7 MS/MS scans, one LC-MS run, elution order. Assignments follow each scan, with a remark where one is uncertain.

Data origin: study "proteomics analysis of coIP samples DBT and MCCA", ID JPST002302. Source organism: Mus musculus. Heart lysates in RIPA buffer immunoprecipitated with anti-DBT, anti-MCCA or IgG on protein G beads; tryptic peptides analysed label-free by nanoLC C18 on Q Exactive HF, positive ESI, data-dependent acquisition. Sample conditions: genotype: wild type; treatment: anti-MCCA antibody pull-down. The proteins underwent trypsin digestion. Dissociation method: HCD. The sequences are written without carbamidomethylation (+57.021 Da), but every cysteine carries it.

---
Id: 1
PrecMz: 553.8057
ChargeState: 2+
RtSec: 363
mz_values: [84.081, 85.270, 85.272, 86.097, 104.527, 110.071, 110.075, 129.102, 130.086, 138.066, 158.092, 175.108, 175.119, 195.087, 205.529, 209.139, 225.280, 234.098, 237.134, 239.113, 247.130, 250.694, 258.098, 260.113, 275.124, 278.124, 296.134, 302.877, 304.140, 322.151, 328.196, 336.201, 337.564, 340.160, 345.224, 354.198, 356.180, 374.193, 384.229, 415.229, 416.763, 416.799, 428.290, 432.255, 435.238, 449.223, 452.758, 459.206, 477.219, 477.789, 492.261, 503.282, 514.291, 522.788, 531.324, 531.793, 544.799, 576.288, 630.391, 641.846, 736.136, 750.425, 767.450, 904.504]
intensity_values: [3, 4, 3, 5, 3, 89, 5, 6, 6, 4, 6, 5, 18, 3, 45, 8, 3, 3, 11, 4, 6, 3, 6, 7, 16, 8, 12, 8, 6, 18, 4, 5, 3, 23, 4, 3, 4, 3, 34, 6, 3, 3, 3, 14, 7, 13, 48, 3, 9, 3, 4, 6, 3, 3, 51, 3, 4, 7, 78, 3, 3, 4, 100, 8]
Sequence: TTHHVVSGLR
Est. probability: 99%
PTMs: none | Theoretical neutral mass: 1105.5992 Da
Peak assignments: 175.119: y1, 345.224: y3, 432.255: y4, 531.324: y5, 630.391: y6, 767.450: y7, 384.229: y7++, 904.504: y8, 452.758: y8++, 503.282: y9++, 340.160: b3, 477.219: b4, 576.288: b5, 158.092: y1-NH3, 328.196: y3-NH3, 415.229: y4-NH3, 750.425: y7-NH3, 322.151: b3-H2O, 459.206: b4-H2O, 175.108: a2, 449.223: a4, 544.799: precursor-H2O++, 209.139: int(HV-CO), 237.134: int(HV), 239.113: int(TH), 247.130: int(HH-CO), 275.124: int(HH), 336.201: int(HVV), 374.193: int(HHV), 86.097: immonium L/I, 110.071: immonium H

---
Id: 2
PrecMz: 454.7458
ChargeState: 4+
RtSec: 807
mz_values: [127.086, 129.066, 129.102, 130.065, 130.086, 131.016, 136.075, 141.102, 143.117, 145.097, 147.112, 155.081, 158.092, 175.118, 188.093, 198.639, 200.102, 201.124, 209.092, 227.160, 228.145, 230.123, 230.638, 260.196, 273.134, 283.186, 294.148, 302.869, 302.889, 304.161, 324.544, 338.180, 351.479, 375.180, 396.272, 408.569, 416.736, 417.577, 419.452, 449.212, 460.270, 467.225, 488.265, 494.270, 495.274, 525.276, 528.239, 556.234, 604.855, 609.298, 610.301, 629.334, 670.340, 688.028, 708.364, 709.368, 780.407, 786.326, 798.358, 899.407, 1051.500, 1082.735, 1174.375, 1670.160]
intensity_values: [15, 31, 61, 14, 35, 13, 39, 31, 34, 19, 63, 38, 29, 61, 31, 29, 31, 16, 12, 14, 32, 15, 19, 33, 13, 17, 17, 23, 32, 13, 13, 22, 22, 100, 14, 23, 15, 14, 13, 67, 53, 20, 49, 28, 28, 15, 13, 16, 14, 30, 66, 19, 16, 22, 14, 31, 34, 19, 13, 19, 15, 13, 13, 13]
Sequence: RAM(ox)IATSETHTELVIK
Est. probability: 90%
PTMs: oxidation on M3 | Theoretical neutral mass: 1814.9560 Da
Peak assignments: 147.112: y1, 260.196: y2, 629.334: y11++, 228.145: b2, 375.180: b3, 188.093: b3++, 488.265: b4, 129.102: y1-H2O, 130.086: y1-NH3, 460.270: a4

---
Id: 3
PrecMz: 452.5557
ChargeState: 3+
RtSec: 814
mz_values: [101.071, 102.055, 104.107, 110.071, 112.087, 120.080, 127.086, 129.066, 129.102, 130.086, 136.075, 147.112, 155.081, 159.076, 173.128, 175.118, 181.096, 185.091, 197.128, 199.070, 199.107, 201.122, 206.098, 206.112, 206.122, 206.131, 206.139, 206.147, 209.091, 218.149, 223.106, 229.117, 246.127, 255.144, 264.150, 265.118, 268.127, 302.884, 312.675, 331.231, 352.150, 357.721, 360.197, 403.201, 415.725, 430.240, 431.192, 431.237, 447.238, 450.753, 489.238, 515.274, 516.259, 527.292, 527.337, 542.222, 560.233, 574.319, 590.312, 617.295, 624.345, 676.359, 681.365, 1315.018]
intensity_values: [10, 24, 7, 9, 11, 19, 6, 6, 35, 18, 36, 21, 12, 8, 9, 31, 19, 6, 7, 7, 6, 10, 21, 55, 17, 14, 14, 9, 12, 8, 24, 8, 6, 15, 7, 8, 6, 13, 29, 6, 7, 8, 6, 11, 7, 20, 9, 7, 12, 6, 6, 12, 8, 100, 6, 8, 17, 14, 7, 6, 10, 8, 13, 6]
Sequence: EPSYTPGPPSAPR
Est. probability: 90%
PTMs: none | Theoretical neutral mass: 1354.6517 Da
Peak assignments: 175.118: y1, 430.240: y4, 527.292: y5, 264.150: y5++, 624.345: y6, 312.675: y6++, 681.365: y7, 255.144: y2-NH3, 209.091: b2-H2O, 560.233: b5-H2O, 102.055: a1, 199.107: a2, 352.150: int(SYT), 112.087: immonium R-NH3, 136.075: immonium Y

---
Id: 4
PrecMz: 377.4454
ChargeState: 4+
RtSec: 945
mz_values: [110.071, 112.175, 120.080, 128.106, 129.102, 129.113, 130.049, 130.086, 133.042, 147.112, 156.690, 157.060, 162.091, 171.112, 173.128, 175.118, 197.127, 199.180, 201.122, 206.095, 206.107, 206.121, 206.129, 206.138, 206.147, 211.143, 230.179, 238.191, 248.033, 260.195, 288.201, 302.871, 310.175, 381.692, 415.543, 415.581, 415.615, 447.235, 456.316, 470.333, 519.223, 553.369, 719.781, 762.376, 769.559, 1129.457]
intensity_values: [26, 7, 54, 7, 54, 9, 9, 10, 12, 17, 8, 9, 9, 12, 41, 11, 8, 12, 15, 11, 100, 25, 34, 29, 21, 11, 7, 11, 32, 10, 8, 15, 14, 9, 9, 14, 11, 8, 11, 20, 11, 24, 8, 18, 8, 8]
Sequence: KCTELISDIHYK
Est. probability: 90%
PTMs: only the fixed ones | Theoretical neutral mass: 1505.7548 Da
Peak assignments: 147.112: y1, 310.175: y2, 447.235: y3, 762.376: y6, 381.692: y6++, 519.223: b4, 129.102: y1-H2O, 130.086: y1-NH3, 110.071: immonium H, 133.042: immonium C(cam)

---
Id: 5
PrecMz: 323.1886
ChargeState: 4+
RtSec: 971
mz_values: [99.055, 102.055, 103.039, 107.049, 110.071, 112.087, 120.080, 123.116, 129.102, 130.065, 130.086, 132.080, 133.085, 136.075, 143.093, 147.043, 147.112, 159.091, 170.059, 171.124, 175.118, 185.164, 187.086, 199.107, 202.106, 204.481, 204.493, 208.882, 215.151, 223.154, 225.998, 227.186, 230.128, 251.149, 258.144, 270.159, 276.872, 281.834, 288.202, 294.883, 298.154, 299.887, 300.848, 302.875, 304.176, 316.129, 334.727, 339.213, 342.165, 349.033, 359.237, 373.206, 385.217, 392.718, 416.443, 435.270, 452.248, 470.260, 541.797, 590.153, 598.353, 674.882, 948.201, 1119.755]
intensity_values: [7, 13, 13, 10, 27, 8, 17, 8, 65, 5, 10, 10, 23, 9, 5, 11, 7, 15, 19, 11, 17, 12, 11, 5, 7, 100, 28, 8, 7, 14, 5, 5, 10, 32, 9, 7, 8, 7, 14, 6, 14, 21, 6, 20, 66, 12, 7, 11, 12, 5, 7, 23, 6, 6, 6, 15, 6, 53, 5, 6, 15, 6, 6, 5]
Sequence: HIAIAWKPPEK
Est. probability: 99%
PTMs: none | Theoretical neutral mass: 1288.7292 Da
Peak assignments: 147.112: y1, 373.206: y3, 470.260: y4, 598.353: y5, 392.718: y6++, 251.149: b2, 435.270: b4, 129.102: y1-H2O, 130.086: y1-NH3, 258.144: y2-H2O, 452.248: y4-H2O, 304.176: b3-H2O, 223.154: a2, 102.055: immonium E, 110.071: immonium H, 159.091: immonium W

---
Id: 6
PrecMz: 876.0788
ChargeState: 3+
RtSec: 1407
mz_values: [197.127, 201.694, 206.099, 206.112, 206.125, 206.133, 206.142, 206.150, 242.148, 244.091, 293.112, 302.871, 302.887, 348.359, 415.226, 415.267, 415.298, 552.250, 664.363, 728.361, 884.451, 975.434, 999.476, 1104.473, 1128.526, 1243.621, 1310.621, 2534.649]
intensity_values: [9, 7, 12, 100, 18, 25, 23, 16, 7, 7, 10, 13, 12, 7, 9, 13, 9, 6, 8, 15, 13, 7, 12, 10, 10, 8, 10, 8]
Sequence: QLENSEKYEITYEDGVATM(ox)YVK
Est. probability: 60%
Peak assignments: 728.361: y6, 884.451: y8, 999.476: y9, 1128.526: y10, 242.148: b2, 664.363: y6-CH4SO, 975.434: b8-NH3, 1104.473: b9-NH3, 552.250: b9-H2O++

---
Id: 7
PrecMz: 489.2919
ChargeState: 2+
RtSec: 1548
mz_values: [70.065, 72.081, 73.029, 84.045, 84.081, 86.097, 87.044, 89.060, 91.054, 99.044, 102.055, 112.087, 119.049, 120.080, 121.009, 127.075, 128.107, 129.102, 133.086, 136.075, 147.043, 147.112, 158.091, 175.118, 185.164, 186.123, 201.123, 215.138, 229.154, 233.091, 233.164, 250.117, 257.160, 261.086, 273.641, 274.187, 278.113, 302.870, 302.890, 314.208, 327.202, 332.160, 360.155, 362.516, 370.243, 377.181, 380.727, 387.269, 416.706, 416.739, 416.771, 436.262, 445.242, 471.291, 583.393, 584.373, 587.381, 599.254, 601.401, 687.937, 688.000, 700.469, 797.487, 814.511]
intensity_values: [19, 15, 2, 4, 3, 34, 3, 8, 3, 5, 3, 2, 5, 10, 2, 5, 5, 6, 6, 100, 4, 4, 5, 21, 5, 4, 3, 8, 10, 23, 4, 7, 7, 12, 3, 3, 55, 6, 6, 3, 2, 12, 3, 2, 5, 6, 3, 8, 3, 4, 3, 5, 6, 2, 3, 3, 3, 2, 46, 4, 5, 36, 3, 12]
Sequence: YNVLTLVR
Est. probability: 99%
PTMs: none | Theoretical neutral mass: 976.5706 Da
Peak assignments: 175.118: y1, 274.187: y2, 387.269: y3, 601.401: y5, 700.469: y6, 814.511: y7, 278.113: b2, 377.181: b3, 158.091: y1-NH3, 257.160: y2-NH3, 370.243: y3-NH3, 471.291: y4-NH3, 583.393: y5-H2O, 584.373: y5-NH3, 797.487: y7-NH3, 261.086: b2-NH3, 360.155: b3-NH3, 250.117: a2, 215.138: int(LT), 314.208: int(VLT), 327.202: int(NVL), 72.081: immonium V, 86.097: immonium L/I, 112.087: immonium R-NH3, 136.075: immonium Y